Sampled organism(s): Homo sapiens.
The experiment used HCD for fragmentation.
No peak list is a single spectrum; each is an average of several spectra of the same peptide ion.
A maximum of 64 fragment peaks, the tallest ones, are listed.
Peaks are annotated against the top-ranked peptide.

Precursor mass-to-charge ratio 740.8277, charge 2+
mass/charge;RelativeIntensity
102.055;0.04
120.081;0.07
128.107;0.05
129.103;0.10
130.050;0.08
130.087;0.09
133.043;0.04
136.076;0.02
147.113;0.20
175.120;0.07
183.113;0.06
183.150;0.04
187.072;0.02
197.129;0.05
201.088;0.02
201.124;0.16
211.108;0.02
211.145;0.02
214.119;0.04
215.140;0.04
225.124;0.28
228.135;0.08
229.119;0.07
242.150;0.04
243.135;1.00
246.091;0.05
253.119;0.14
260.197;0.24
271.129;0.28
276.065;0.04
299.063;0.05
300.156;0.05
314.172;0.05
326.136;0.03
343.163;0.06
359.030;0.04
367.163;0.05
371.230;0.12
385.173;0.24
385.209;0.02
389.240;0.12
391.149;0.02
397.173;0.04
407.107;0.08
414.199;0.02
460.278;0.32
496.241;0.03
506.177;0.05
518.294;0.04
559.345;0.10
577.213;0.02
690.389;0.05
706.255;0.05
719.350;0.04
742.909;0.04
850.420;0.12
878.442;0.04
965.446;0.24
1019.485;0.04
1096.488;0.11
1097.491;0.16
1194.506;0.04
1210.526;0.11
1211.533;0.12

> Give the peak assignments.
immonium E: 102.055
y_1-H2O: 129.103
a_1: 130.050
y_1-NH3: 130.087
immonium C(cam): 133.043
y_1: 147.113
int. AE: 201.088
int. LN: 228.135
a_2: 243.135
int. NM: 246.091
b_2-H2O: 253.119
y_2: 260.197
b_2: 271.129
int. DC[Carbamidomethyl]: 276.065
int. VAE: 300.156
int. AEI: 314.172
b_3-H2O: 367.163
y_3-H2O: 371.230
b_3: 385.173
y_3: 389.240
int. C[Carbamidomethyl]MV: 391.149
int. MDC[Carbamidomethyl]: 407.107
y_4: 460.278
int. DC[Carbamidomethyl]MV: 506.177
y_5: 559.345
y_6: 690.389
y_7: 850.420
y_8: 965.446
y_9: 1096.488
y_10: 1210.526
y_10 M+1: 1211.533

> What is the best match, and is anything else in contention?
[Acetyl]-DLNMDC[Carbamidomethyl]MVAEIK
P(correct): 0.99
Next best: -

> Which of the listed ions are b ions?
b2 and b3.